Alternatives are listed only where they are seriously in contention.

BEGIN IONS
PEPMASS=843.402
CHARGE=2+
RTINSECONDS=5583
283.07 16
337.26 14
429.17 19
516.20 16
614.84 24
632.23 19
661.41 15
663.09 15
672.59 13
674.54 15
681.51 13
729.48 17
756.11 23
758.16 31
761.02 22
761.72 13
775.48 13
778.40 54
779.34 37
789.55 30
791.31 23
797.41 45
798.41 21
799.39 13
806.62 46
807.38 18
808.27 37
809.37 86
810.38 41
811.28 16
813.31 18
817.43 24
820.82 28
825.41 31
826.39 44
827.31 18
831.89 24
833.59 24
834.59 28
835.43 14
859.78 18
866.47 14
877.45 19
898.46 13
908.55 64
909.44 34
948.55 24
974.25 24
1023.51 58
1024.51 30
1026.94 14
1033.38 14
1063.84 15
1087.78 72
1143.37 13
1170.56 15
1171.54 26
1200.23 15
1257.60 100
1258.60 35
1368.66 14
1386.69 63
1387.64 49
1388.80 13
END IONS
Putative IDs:
#1 [+57.0215]-NKESFDVGC[+57.0215]NLFAK - 80%
#2 NK[+57.0215]ESFDVGC[+57.0215]NLFAK - 5%
From protein: Chloride intracellular channel protein (CLIC2, A0A8C0TF26) | Residues: 98-111 | Organism: Canis lupus
Annotation for the first candidate: 809.37: y7; 908.55: y8; 1023.51: y9; 1170.56: y10; 1257.60: y11; 1386.69: y12; 758.16: y13^2; 429.17: b3; 516.20: b4; 778.40: b6; 877.45: b7; 661.41: b11^2; 1368.66: y12-H2O; 283.07: b2-NH3; 834.59: p-H2O^2; 810.38: y7 M+1; 909.44: y8 M+1; 1024.51: y9 M+1; 1258.60: y11 M+1; 1387.64: y12 M+1

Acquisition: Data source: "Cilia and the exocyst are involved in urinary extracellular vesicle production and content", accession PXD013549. The biological source of the sample is Canis lupus familiaris. Sample conditions: strain: MDCK; material: extracellular vesicles from conditioned medium; medium: MEM with 5% exosome-depleted FBS; extract: ultracentrifugation pellet, tryptic digest. Proteins were proteolysed with trypsin. MS used: LTQ Orbitrap Elite. Fragment masses are of low resolution, good to about 0.5 m/z.